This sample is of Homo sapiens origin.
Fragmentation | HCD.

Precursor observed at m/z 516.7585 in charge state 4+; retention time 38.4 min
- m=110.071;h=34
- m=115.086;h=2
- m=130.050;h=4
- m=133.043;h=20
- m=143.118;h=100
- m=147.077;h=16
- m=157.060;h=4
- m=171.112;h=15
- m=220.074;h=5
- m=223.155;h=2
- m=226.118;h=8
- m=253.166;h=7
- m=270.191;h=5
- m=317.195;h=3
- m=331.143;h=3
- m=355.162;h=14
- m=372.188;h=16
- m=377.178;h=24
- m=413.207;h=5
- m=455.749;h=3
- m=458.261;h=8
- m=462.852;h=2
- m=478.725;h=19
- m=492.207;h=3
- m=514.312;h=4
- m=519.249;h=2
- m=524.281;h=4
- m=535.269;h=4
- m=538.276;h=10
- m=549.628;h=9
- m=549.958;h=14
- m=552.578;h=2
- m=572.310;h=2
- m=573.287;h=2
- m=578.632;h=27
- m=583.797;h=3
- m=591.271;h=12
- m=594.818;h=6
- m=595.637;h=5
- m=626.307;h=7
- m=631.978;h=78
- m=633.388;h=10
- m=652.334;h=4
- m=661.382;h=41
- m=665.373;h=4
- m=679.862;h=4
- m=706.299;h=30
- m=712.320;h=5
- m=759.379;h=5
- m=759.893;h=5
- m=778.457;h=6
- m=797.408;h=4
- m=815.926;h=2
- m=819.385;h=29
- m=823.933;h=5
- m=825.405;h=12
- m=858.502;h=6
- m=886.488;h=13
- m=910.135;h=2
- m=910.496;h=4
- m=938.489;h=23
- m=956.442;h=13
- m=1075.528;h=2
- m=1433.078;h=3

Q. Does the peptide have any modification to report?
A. Affirmative: carbamidomethylation on C3.

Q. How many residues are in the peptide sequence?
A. The peptide is 18 residues long.

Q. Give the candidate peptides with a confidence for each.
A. {"GLC(+57.02)SPRPNILHLDVDSRD": "highly likely"}

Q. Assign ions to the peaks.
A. 110.07 (immonium H); 133.04 (immonium C(cam)); 143.12 (a_2); 171.11 (b_2); 331.14 (b_3); 377.18 (y_3); 478.73 (y_8++); 492.21 (y_4); 535.27 (y_9++); 549.63 (y_14+++); 549.96 (y_14+++ 13C); 578.63 (y_15+++); 591.27 (y_5); 631.98 (y_16+++); 679.86 (b_12++); 706.30 (y_6); 819.39 (y_7); 823.93 (y_14++); 956.44 (y_8)

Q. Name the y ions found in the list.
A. y3, y4, y5, y6, y7, y8, y9, y14, y15 and y16.

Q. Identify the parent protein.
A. Integrin alpha-7 (ITGA7, Q13683), residues 937 to 954.

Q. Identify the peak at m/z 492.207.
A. What appears at m/z 492.207 is y_4, namely the last 4 residues (DSRD), charge 1+.